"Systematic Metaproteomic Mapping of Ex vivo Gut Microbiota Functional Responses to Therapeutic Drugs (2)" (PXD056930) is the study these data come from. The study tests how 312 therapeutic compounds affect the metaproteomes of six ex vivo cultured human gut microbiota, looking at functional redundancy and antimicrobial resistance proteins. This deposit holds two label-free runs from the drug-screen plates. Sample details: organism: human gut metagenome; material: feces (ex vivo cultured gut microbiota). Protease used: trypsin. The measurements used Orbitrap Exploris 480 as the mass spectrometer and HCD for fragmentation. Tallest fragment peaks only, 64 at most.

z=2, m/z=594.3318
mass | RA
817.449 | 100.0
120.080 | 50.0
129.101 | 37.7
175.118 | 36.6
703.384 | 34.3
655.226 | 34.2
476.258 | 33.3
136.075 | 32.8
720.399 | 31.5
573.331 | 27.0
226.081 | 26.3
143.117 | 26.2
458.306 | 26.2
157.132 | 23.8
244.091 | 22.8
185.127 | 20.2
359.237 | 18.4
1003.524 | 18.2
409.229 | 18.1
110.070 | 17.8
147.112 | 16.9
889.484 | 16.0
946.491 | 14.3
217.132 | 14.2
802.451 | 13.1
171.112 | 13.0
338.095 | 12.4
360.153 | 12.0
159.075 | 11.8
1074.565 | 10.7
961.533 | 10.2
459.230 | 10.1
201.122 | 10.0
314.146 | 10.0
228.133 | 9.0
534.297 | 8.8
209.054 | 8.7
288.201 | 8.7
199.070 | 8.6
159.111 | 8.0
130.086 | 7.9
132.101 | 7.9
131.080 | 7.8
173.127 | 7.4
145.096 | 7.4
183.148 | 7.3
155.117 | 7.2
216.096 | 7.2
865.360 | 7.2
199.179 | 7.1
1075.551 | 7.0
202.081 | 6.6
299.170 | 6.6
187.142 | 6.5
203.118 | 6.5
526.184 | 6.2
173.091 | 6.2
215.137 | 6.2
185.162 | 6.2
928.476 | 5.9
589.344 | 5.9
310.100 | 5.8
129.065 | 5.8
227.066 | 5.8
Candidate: IANSVNIPGFR
ID confidence: 0.99
Modifications: none
Molecular formula: C53H86N16O15
Precursor mass error: +2.7 ppm
Share of listed intensity explained: 27%
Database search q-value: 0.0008
Measured neutral mass: 1186.649 Da
Stretches of unproven order: P8-F10
Ions assigned: Imm-F at 120.08, a2 at 157.13, y1 at 175.12, b2 at 185.13, b3 at 299.17, y4-NH3 at 459.23, y4 at 476.26, y5 at 589.34, y6 at 703.38, y7 at 802.45, y8 at 889.48, y9 at 1003.52, y10 at 1074.57
Probable co-eluting peptide: ENEPFDVALR (2+, m/z 595.29): b2 at 244.09, y2 at 288.20, y3 at 359.24, y4 at 458.31, y5 at 573.33, y6 at 720.40, y7 at 817.45, y8 at 946.49